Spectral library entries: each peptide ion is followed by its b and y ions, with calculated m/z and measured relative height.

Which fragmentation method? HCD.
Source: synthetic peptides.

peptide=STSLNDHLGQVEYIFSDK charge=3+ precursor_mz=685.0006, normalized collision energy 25
147.1128 | 2 [y1]
189.0870 | 27 [b2]
262.1397 | 2 [y2]
276.1190 | 2 [b3]
305.1658 | 1 [y5(2+)]
349.1718 | 7 [y3]
378.1696 | 1 [b7(2+)]
386.6974 | 2 [y6(2+)]
389.2031 | 1 [b4]
451.2187 | 1 [y7(2+)]
463.2223 | 1 [b9(2+)]
496.2402 | 14 [y4]
500.7529 | 2 [y8(2+)]
503.2460 | 1 [b5]
527.2516 | 4 [b10(2+)]
564.7822 | 1 [y9(2+)]
576.7858 | 3 [b11(2+)]
593.2930 | 1 [y10(2+)]
609.3243 | 9 [y5]
641.3071 | 3 [b12(2+)]
649.8350 | 1 [y11(2+)]
718.3644 | 5 [y12(2+)]
722.8388 | 1 [b13(2+)]
755.3318 | 1 [b7]
772.3876 | 19 [y6]
775.8779 | 4 [y13(2+)]
779.3808 | 1 [b14(2+)]
832.8994 | 22 [y14(2+)]
868.4159 | 1 [b8]
889.4414 | 17 [y15(2+)]
901.4302 | 18 [y7]
925.4374 | 3 [b9]
932.9574 | 100 [y16(2+)]
983.4813 | 3 [y17(2+)]
1000.4986 | 8 [y8]
1053.4960 | 6 [b10]
1128.5571 | 1 [y9]
1152.5643 | 2 [b11]
1185.5786 | 7 [y10]
1281.6069 | 1 [b12]
1298.6627 | 2 [y11]
1435.7216 | 1 [y12]
1444.6703 | 1 [b13]

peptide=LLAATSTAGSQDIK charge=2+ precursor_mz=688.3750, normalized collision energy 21
147.1128 | 34 [y1]
227.1754 | 99 [b2]
260.1969 | 15 [y2]
298.2125 | 74 [b3]
369.2496 | 49 [b4]
375.2238 | 11 [y3]
470.2973 | 45 [b5]
503.2824 | 7 [y4]
504.2538 | 6 [y10(2+)]
539.7724 | 5 [y11(2+)]
557.3293 | 6 [b6]
575.2910 | 43 [y12(2+)]
590.3144 | 15 [y5]
631.8329 | 15 [y13(2+)]
647.3359 | 96 [y6]
718.3730 | 53 [y7]
729.4141 | 18 [b8]
819.4207 | 56 [y8]
906.4527 | 95 [y9]
1007.5004 | 90 [y10]
1078.5375 | 55 [y11]
1149.5746 | 100 [y12]
1229.6372 | 8 [b13]

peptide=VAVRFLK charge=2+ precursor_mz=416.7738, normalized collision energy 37
147.1128 | 18 [y1]
171.1128 | 22 [b2]
260.1969 | 4 [y2]
270.1812 | 1 [b3]
331.7210 | 1 [y5(2+)]
367.2396 | 4 [y6(2+)]
407.2653 | 7 [y3]
426.2823 | 30 [b4]
563.3664 | 11 [y4]
573.3508 | 15 [b5]
662.4348 | 38 [y5]
686.4348 | 4 [b6]
733.4719 | 100 [y6]

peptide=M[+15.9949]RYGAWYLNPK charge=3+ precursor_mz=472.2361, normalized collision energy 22
147.1128 | 3 [y1]
236.1499 | 2 [y4(2+)]
244.1656 | 17 [y2]
262.6179 | 3 [b4(2+)]
298.1365 | 5 [b5(2+)]
304.1438 | 1 [b2]
317.6816 | 23 [y5(2+)]
358.2085 | 16 [y3]
391.1761 | 25 [b6(2+)]
410.7213 | 23 [y6(2+)]
446.2398 | 8 [y7(2+)]
467.2071 | 2 [b3]
471.2926 | 72 [y4]
524.2286 | 18 [b4]
529.2498 | 2 [b8(2+)]
556.2822 | 1 [y9(2+)]
595.2657 | 84 [b5]
634.3559 | 100 [y5]
781.3450 | 35 [b6]
820.4352 | 16 [y6]
944.4083 | 4 [b7]
948.4938 | 1 [y8]

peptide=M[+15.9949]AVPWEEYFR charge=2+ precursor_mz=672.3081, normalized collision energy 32
175.1190 | 2 [y1]
219.0798 | 26 [b2]
318.1482 | 37 [b3]
322.1874 | 1 [y2]
465.2112 | 1 [y6(2+)]
485.2507 | 3 [y3]
513.7376 | 10 [y7(2+)]
563.2719 | 1 [y8(2+)]
614.2933 | 4 [y4]
743.3359 | 6 [y5]
929.4152 | 6 [y6]
1026.4680 | 100 [y7]
1125.5364 | 6 [y8]
1196.5735 | 1 [y9]

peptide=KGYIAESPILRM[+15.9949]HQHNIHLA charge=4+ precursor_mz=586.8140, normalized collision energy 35
186.1237 | 25 [b2]
203.1390 | 100 [y2]
331.6790 | 4 [b6(2+)]
340.1979 | 75 [y3]
349.1870 | 27 [b3]
352.6956 | 17 [y6(2+)]
410.2398 | 4 [b11(3+)]
453.2820 | 11 [y4]
462.2711 | 46 [b4]
485.2543 | 6 [y8(2+)]
504.9379 | 5 [b13(3+)]
532.6245 | 16 [y13(3+)]
533.3082 | 54 [b5]
547.6241 | 9 [b14(3+)]
561.6351 | 15 [y14(3+)]
567.3250 | 24 [y5]
593.3104 | 24 [b15(3+)]
604.6493 | 9 [y15(3+)]
614.8561 | 11 [b11(2+)]
628.3283 | 22 [y16(3+)]
631.3247 | 97 [b16(3+)]
636.8226 | 7 [y10(2+)]
662.3508 | 50 [b6]
669.0194 | 38 [b17(3+)]
688.3738 | 13 [b12(2+)]
693.3646 | 31 [y11(2+)]
704.3839 | 31 [y6]
714.7057 | 20 [b18(3+)]
720.3774 | 6 [y18(3+)]
749.3828 | 31 [b7]
749.9066 | 14 [y12(2+)]
756.9032 | 21 [b13(2+)]
798.4330 | 33 [y13(2+)]
820.9325 | 13 [b14(2+)]
832.4424 | 11 [y7]
841.9490 | 23 [y14(2+)]
889.4620 | 9 [b15(2+)]
906.4703 | 19 [y15(2+)]
941.9889 | 37 [y16(2+)]
946.4834 | 19 [b16(2+)]
998.5309 | 10 [y17(2+)]
1003.0255 | 14 [b17(2+)]

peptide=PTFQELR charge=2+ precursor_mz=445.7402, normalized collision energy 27
175.1190 | 12 [y1]
199.1077 | 36 [b2]
288.2030 | 17 [y2]
417.2456 | 20 [y3]
545.3042 | 31 [y4]
692.3726 | 96 [y5]
793.4203 | 100 [y6]

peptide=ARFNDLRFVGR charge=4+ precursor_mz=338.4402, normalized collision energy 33
175.1190 | 54 [y1]
228.1455 | 35 [b2]
232.1404 | 70 [y2]
317.6928 | 34 [y5(2+)]
331.2088 | 24 [y3]
374.2348 | 100 [y6(2+)]
431.7483 | 16 [y7(2+)]
478.2773 | 46 [y4]
489.2568 | 12 [b4]
604.2838 | 8 [b5]

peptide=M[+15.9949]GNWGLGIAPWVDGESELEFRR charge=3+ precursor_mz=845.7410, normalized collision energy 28
175.1190 | 9 [y1]
205.0641 | 23 [b2]
319.1071 | 20 [b3]
478.2885 | 4 [y3]
505.1864 | 14 [b4]
561.7805 | 6 [y9(2+)]
562.2078 | 6 [b5]
675.2919 | 7 [b6]
810.3943 | 28 [y13(2+)]
902.4548 | 13 [y15(2+)]
930.9656 | 92 [y16(2+)]
987.5076 | 27 [y17(2+)]
1016.0184 | 100 [y18(2+)]
1109.0580 | 37 [y19(2+)]
1194.5902 | 6 [y21(2+)]

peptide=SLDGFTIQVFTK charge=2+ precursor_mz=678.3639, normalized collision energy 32
147.1128 | 19 [y1]
201.1234 | 100 [b2]
248.1605 | 32 [y2]
316.1503 | 30 [b3]
373.1718 | 12 [b4]
395.2289 | 59 [y3]
418.7475 | 1 [y7(2+)]
494.2973 | 40 [y4]
520.2402 | 4 [b5]
621.2878 | 3 [b6]
622.3559 | 41 [y5]
734.3719 | 1 [b7]
735.4399 | 35 [y6]
836.4876 | 74 [y7]
862.4305 | 1 [b8]
961.4989 | 1 [b9]
983.5560 | 18 [y8]
1040.5775 | 37 [y9]
1155.6045 | 73 [y10]

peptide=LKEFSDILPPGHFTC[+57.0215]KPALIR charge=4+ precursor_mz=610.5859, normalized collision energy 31
175.1190 | 4 [y1]
233.1622 | 1 [y6(3+)]
242.1863 | 3 [b2]
285.1921 | 4 [y5(2+)]
360.6818 | 2 [b6(2+)]
371.2289 | 2 [b3]
401.2871 | 1 [y3]
417.2238 | 2 [b7(2+)]
466.2555 | 3 [y12(3+)]
472.3242 | 2 [y4]
498.6064 | 34 [y13(3+)]
518.2973 | 1 [b4]
553.3130 | 1 [y9(2+)]
569.3770 | 10 [y5]
605.3293 | 4 [b5]
621.8424 | 3 [y10(2+)]
650.3531 | 4 [y11(2+)]
690.3715 | 2 [y18(3+)]
698.8795 | 34 [y12(2+)]
720.3563 | 14 [b6]
747.4059 | 100 [y13(2+)]
803.9479 | 4 [y14(2+)]
833.4404 | 23 [b7]
946.5244 | 6 [b8]
958.5502 | 3 [y8]
961.5195 | 1 [y17(2+)]
1105.6187 | 2 [y9]

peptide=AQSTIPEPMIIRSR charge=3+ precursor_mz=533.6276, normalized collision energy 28
200.1030 | 18 [b2]
262.1510 | 1 [y2]
287.1350 | 3 [b3]
388.1827 | 1 [b4]
418.2521 | 1 [y3]
436.7604 | 11 [y7(2+)]
501.2667 | 2 [b5]
501.2817 | 2 [y8(2+)]
549.8080 | 78 [y9(2+)]
606.3501 | 11 [y10(2+)]
656.8739 | 19 [y11(2+)]
669.3659 | 1 [b12(2+)]
700.3900 | 100 [y12(2+)]
764.4193 | 1 [y13(2+)]
872.5135 | 1 [y7]
1098.6088 | 1 [y9]

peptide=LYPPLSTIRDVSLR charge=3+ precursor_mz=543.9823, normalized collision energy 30
175.1190 | 3 [y1]
277.1547 | 6 [b2]
474.3035 | 3 [y4]
523.8013 | 5 [y9(2+)]
580.3433 | 7 [y10(2+)]
589.3304 | 1 [y5]
628.8697 | 50 [y11(2+)]
677.3961 | 100 [y12(2+)]
758.9277 | 4 [y13(2+)]
858.5156 | 1 [y7]

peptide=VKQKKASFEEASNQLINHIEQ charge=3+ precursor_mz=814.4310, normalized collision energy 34
147.0764 | 100 [y1]
228.1707 | 87 [b2]
276.1190 | 11 [y2]
356.2292 | 65 [b3]
389.2031 | 6 [y3]
459.2820 | 9 [b8(2+)]
484.3242 | 18 [b4]
523.8033 | 26 [b9(2+)]
526.2620 | 65 [y4]
588.3246 | 50 [b10(2+)]
612.4191 | 15 [b5]
623.8431 | 56 [b11(2+)]
640.3049 | 71 [y5]
667.3591 | 36 [b12(2+)]
683.4563 | 24 [b6]
724.3806 | 54 [b13(2+)]
753.3890 | 46 [y6]
770.4883 | 24 [b7]
788.4099 | 64 [b14(2+)]
844.9520 | 39 [b15(2+)]
866.4730 | 29 [y7]
901.4940 | 19 [b16(2+)]
917.5567 | 21 [b8]
958.5154 | 22 [b17(2+)]
979.4843 | 11 [y17(2+)]
994.5316 | 13 [y8]
1027.0449 | 9 [b18(2+)]
1046.5994 | 23 [b9]
1108.5746 | 18 [y9]
1175.6418 | 31 [b10]
1195.6066 | 19 [y10]
1246.6790 | 32 [b11]
1266.6437 | 8 [y11]
1333.7111 | 13 [b12]
1447.7540 | 13 [b13]